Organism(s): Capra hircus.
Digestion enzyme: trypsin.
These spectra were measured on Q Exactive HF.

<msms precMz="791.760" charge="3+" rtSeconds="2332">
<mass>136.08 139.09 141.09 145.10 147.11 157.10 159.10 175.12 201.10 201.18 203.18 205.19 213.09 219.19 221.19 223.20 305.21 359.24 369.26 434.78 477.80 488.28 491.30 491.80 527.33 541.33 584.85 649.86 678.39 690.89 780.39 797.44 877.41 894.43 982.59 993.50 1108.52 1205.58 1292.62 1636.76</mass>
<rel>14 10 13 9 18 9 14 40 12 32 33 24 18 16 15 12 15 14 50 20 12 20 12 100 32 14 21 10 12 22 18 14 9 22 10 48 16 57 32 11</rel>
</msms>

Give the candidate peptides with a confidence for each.
* [+304.2054]-K[+304.2054]MNVSPDVNYEELAR (99%)

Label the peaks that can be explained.
136.08 = immonium Y, 175.12 = y1, 213.09 = PD internal, 359.24 = y3, 369.26 = b1²⁺, 434.78 = b2²⁺, 488.28 = y4, 491.80 = b3²⁺, 541.33 = b4²⁺, 584.85 = b5²⁺, 690.89 = b7²⁺, 780.39 = y6, 797.44 = b9²⁺, 877.41 = y7-NH3, 894.43 = y7, 982.59 = b3, 993.50 = y8, 1108.52 = y9, 1205.58 = y10, 1292.62 = y11, 1636.76 = y14

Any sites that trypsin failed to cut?
Uncut after K1; total 1.

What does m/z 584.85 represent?
The signal at m/z 584.85 corresponds to b5²⁺, namely the first 5 residues (KMNVS), charge 2+.

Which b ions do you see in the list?
b1, b2, b3, b4, b5, b7 and b9.

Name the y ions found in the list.
y1, y3, y4, y6, y7, y8, y9, y10, y11 and y14.